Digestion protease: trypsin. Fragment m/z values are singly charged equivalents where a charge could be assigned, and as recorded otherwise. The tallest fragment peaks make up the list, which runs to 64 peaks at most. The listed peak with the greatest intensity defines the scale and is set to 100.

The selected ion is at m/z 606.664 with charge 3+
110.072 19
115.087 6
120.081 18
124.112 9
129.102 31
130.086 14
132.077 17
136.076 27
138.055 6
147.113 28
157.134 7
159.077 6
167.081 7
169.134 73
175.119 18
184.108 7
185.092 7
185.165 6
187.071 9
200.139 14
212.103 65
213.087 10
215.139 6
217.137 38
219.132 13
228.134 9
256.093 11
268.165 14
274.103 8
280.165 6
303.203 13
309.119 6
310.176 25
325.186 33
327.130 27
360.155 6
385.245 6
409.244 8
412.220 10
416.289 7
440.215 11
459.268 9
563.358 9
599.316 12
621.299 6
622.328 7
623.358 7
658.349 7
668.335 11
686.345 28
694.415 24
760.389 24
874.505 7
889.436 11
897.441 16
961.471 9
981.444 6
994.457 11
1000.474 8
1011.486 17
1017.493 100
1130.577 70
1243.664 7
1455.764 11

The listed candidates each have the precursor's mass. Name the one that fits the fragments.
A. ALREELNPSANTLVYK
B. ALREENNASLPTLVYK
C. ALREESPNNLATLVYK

C, namely ALREESPNNLATLVYK.

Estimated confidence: 99%
Peak identities: 129.102 y1-H2O | 130.086 y1-NH3 | 136.076 imm Y | 147.113 y1 | 157.134 a2 | 310.176 y2 | 385.245 internal ATLV | 409.244 y3 | 440.215 b8-H2O 2+ | 599.316 b5 | 658.349 a6 | 668.335 b6-H2O | 686.345 b6 | 694.415 y6 | 897.441 b8 | 994.457 b9-NH3 | 1011.486 b9